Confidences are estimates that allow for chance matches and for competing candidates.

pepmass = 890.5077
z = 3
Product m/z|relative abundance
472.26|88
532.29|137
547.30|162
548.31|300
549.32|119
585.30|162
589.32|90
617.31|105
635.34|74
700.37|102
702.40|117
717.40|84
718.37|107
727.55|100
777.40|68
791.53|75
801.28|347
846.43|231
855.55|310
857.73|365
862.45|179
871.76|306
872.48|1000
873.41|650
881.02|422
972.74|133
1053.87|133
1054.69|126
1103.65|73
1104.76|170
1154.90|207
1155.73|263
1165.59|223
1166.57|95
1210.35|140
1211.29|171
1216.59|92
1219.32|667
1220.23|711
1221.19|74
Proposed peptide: VK[Label:2H(4)]ETTYYDVLGVK[Label:2H(4)]PNATQEELK[Label:2H(4)]K[Label:2H(4)] - 90%
Modifications: a SILAC label on K2, a SILAC label on K13, a SILAC label on K22 and a SILAC label on K23
Formula: C119H177[2H]16N29O39
Error: -0.1 ppm
Source protein: DnaJ homolog subfamily A member 1 (DNAJA1, P31689)
Residues: 2-24
Organism: Homo sapiens
Precursor neutral mass: 2668.501 Da
Residues the ladder does not order: E3-T4, T5-Y6, Y7-V9, G11-K13, N15-K23
Ions assigned: 727.55 is y13^2 | 801.28 is b14^2 | 857.73 is y22^3 | 872.48 is b7-17 | 873.41 is b7-17 isotope | 972.74 is y17^2 | 1103.65 is b9 | 1104.76 is y19^2 | 1165.59 is y10 | 1166.57 is y10 isotope | 1216.59 is b10 | 1219.32 is y21^2

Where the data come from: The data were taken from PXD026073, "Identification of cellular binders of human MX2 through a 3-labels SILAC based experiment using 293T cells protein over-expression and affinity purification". Organism(s): Homo sapiens. The sample: strain: 293T; material: cell lysate; extract: streptavidin affinity purification. Proteins were subjected to digestion with trypsin. Recorded on LTQ Orbitrap Velos. Fragment m/z values are accurate only to about 0.5.